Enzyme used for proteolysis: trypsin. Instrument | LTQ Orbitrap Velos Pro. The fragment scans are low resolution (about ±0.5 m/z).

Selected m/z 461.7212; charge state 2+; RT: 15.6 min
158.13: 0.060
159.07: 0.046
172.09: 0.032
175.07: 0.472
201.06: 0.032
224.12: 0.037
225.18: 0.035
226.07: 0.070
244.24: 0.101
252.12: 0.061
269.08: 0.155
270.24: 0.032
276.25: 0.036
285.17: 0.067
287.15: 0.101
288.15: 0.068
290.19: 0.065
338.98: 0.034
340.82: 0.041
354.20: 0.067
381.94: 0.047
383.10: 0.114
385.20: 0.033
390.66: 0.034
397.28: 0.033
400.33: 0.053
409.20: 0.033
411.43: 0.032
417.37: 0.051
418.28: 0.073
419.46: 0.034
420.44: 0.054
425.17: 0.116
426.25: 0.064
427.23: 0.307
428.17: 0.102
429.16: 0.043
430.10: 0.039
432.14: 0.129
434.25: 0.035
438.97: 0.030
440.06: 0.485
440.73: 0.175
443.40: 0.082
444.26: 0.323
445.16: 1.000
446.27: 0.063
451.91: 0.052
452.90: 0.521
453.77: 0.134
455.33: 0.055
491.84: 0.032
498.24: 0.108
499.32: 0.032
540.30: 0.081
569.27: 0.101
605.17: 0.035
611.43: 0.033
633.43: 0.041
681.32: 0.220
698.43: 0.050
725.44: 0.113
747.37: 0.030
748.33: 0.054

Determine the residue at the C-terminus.
Arginine, written R.

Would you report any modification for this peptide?
Yes, the peptide bears cyclisation to pyroglutamate on the N-terminus.

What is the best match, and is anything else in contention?
(pyro)-QLEAAHDR [firm]

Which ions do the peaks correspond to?
175.07 = y1, 290.19 = y2, 427.23 = y3, 498.24 = y4, 569.27 = y5, 354.20 = b3, 425.17 = b4, 633.43 = b6, 748.33 = b7, 158.13 = y1-NH3, 409.20 = y3-H2O, 681.32 = y6-NH3, 452.90 = precursor-H2O²⁺, 428.17 = y3 M+1, 499.32 = y4 M+1